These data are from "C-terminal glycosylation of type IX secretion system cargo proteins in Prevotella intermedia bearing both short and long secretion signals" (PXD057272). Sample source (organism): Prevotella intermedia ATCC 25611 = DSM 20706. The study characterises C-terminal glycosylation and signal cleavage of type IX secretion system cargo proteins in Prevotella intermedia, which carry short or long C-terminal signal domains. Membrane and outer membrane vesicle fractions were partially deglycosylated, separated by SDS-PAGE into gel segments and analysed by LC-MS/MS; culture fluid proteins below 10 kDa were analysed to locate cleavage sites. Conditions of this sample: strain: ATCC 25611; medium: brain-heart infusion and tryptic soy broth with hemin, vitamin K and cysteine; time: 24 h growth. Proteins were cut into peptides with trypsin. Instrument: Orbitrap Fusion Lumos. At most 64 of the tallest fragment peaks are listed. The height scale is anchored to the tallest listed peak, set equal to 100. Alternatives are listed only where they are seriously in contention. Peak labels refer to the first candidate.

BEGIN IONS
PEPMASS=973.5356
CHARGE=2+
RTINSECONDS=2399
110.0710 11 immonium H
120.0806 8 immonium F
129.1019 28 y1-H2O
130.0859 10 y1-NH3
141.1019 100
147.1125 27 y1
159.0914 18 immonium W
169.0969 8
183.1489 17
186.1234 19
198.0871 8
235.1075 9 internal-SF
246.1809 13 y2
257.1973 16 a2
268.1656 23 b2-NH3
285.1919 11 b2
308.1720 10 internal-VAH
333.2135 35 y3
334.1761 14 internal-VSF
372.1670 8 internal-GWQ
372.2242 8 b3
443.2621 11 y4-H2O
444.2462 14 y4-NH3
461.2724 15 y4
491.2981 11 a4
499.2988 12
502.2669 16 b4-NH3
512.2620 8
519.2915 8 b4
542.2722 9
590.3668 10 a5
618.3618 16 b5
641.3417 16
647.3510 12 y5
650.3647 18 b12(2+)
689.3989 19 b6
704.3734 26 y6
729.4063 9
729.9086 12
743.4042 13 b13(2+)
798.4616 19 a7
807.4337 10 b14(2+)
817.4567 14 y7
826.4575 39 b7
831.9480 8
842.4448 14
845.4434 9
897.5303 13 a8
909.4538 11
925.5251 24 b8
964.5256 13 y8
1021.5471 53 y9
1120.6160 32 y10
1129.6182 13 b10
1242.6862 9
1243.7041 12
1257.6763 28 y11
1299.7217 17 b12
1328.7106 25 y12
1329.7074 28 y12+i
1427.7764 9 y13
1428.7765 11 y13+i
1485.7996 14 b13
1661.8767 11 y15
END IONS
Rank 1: K(cam)VSFVAHVGFLGWQSVK - possible; or (cam)-KVSFVAHVGFLGWQSVK - possible
Measured neutral mass: 1945.057 Da